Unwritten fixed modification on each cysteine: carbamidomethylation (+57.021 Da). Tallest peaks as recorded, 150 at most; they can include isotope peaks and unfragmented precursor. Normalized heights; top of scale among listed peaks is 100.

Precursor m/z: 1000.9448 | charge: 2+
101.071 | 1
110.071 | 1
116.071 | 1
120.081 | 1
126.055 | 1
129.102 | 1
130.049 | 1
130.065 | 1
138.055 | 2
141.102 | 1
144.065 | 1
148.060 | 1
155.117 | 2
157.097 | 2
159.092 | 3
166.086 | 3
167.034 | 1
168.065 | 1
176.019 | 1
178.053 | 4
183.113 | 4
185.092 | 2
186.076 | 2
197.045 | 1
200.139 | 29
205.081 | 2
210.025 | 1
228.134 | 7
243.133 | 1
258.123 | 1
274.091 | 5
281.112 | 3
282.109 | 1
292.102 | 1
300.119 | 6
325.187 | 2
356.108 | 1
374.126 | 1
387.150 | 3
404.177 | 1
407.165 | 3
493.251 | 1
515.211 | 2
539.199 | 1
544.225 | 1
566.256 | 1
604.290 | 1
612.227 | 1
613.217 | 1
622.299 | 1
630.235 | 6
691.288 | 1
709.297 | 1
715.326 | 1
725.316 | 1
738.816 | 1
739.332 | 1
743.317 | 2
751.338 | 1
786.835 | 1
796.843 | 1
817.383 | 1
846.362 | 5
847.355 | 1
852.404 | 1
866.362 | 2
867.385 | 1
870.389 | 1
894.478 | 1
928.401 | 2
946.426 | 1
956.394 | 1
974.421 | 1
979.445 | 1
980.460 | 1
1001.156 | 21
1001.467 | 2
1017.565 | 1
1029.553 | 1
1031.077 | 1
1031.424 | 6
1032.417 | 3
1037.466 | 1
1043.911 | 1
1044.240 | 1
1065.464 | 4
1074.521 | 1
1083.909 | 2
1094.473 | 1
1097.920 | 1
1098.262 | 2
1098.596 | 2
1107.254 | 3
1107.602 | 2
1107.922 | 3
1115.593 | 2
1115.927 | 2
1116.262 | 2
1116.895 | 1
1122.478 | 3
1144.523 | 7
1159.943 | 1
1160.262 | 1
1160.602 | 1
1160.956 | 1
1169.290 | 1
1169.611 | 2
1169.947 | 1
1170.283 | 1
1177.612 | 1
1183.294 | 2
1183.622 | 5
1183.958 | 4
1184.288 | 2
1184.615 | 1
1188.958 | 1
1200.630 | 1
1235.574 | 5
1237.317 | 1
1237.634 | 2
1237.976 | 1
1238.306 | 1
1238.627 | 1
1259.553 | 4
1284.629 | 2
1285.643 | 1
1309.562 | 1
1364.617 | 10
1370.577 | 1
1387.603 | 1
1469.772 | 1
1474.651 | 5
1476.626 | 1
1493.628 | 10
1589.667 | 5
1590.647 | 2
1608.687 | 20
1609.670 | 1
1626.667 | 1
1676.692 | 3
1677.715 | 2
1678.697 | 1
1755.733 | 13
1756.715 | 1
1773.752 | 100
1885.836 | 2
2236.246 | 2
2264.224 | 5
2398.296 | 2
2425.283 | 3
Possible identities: {"NLPSDSQDLGQHGLEEDF": "99%"}
Modifications: none | Formula: C84H125N23O34 | Measured neutral mass: 1999.875 Da | Residues whose order the peaks leave open: N1-L2, L9-G10, G13-L14
Assigned peaks: y1 = 166.086 | y2 = 281.112 | y4 = 539.199 | y6 = 709.297 | y7 = 846.362 | y8 = 974.421 | y10 = 1144.523 | y11 = 1259.553 | y12 = 1387.603 | y13 = 1474.651 | y14 = 1589.667 | y15 = 1676.692 | y16 = 1773.752 | b2 = 228.134 | b3 = 325.187 | y6-H2O = 691.288 | y12-NH3 = 1370.577 | y16-H2O = 1755.733 | y16-NH3 = 1756.715 | a2 = 200.139 | internal-PS-CO = 157.097 | internal-PS = 185.092 | internal-LE = 243.133 | internal-PSD-H2O = 282.109 | internal-PSD = 300.119 | internal-PSDS = 387.150 | internal-PSDSQ = 515.211 | internal-PSDSQD = 630.235 | imm. Q = 101.071 | imm. H = 110.071 | imm. F = 120.081

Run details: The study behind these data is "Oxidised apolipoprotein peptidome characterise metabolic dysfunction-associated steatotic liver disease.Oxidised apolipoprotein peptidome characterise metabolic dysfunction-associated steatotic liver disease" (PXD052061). Biological source: Homo sapiens. The sample: material: serum. Peptides analyzed as is, no protease digest. The measurements were made on Q Exactive.